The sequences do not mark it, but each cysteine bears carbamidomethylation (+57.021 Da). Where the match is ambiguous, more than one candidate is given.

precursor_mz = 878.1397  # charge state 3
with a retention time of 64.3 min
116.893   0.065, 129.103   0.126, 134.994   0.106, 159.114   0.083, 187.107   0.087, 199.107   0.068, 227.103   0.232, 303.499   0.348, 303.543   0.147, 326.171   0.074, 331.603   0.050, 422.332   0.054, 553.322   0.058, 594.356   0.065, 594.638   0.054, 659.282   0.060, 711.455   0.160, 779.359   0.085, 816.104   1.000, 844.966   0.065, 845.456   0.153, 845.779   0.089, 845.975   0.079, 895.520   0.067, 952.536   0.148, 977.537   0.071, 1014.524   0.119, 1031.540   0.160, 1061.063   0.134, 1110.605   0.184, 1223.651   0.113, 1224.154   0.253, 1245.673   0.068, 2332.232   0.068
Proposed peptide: VSPEVW[Dioxidation]DVLEEVIKEHPVLLNR, 0.35; alternatively something else, 0.65
Observed mass: 2631.397 Da
Fragment matches:
y6: 711.455
y8: 977.537
y9++: 553.322
y17++: 1061.063
y18++: 1110.605
y20++: 1223.651
y20+++: 816.104
b2: 187.107
y19-NH3: 2332.232
a2: 159.114
int PEV: 326.171
y20++ isotope: 1224.154

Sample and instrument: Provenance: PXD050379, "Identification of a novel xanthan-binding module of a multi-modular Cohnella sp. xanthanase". Biological source: Cohnella sp. Culture supernatants in LDS buffer, short NuPAGE run, in-gel trypsin digestion; nanoLC C18 110 min gradient on Q Exactive HF-X, positive DDA HCD; MaxQuant LFQ. Proteins were proteolysed with trypsin. These are HCD spectra.